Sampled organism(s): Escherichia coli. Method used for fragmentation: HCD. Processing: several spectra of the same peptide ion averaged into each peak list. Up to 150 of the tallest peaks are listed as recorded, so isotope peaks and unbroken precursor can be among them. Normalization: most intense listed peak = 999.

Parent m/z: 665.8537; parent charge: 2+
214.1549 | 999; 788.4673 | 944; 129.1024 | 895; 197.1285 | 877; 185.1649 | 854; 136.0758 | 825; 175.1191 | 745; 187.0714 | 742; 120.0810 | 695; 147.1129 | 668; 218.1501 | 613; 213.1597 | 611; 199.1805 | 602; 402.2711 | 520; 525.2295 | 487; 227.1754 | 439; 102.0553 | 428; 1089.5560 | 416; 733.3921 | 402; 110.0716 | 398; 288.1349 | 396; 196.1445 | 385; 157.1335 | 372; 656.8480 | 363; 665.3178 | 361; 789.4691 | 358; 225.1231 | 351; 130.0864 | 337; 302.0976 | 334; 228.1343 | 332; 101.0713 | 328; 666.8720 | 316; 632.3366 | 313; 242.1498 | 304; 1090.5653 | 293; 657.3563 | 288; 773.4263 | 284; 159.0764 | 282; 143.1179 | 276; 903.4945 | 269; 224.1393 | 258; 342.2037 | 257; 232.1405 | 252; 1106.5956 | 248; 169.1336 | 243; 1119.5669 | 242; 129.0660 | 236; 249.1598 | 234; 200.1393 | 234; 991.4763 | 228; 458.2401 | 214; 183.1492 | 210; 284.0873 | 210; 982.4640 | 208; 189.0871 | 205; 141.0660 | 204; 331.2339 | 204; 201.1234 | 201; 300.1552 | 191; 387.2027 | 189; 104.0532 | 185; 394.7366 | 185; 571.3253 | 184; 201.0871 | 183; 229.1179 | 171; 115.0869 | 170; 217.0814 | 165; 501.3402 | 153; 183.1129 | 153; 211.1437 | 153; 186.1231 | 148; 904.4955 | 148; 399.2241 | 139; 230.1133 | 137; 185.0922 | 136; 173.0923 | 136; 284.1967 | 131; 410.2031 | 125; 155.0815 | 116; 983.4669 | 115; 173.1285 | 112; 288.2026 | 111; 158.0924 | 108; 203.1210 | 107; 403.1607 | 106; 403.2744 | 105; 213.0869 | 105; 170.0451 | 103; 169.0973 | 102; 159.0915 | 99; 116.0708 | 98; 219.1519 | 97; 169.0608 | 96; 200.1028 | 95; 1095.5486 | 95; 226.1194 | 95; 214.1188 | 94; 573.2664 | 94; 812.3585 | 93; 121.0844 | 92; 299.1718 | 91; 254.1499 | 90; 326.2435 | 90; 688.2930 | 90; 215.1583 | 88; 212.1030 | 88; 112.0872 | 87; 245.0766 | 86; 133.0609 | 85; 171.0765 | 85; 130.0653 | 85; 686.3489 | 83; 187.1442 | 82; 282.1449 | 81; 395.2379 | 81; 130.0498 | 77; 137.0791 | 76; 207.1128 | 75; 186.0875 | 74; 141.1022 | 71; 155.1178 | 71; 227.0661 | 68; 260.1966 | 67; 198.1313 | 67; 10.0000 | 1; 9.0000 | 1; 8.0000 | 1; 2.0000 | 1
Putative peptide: QLGEDPW[Trp->Kynurenin]VAIAK
Probability: 99%
From protein: Small ribosomal subunit protein bS1 (rpsA, P0AG67)
Residues: 261-272
Residues the ladder does not order: Q1-L2, P6-W7
Fragment ions: a1 (101.0713) | imm. E (102.0553) | y1-H2O (129.1024) | y1-NH3 (130.0864) | y1 (147.1129) | imm. W (159.0915) | y2-H2O (200.1393) | y2-NH3 (201.1234) | a2 (214.1549) | a2 13C (215.1583) | y2 (218.1501) | y2 13C (219.1519) | b2-H2O (224.1393) | b2-NH3 (225.1231) | b2 (242.1498) | b3-NH3 (282.1449) | int GED-H2O (284.0873) | int VAI (284.1967) | b3 (299.1718) | int LGE (300.1552) | int GED (302.0976) | y3 (331.2339) | int PW[Trp->Kynurenin]V (387.2027) | y7 2+ (394.7366) | y7 2+ 13C (395.2379) | y4 (402.2711) | int DPW[Trp->Kynurenin] (403.1607) | y4 13C (403.2744) | b4-H2O (410.2031) | int PW[Trp->Kynurenin]VA (458.2401) | y5 (501.3402) | b5-H2O (525.2295) | int PW[Trp->Kynurenin]VAI (571.3253) | prec-H2O 2+ (656.8480) | prec-H2O 2+ 13C (657.3563) | y7 (788.4673) | y7 13C (789.4691) | b7-H2O (812.3585) | y8 (903.4945) | y8 13C (904.4955) | b9-H2O (982.4640) | b9-H2O 13C (983.4669) | y10 (1089.5560) | y10 13C (1090.5653) | b10-H2O (1095.5486)